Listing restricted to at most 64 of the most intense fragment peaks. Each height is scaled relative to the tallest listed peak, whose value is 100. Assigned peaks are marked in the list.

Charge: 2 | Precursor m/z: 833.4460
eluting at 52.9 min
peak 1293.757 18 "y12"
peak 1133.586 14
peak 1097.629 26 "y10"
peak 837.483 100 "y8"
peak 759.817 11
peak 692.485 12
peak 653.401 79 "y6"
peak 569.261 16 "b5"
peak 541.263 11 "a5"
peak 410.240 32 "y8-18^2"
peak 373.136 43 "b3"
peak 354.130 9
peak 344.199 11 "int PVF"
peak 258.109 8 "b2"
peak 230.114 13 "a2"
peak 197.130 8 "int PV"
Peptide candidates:
#1 [Carbamidomethyl]-AEDPVFLPSPPSKPK, very weak, 35%

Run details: The sample originates from Mus musculus. Sample conditions: material: soleus muscle fiber sarcoplasm, laser-microdissected; extract: tryptic digest. The digestion used trypsin. MS instrument: Q Exactive.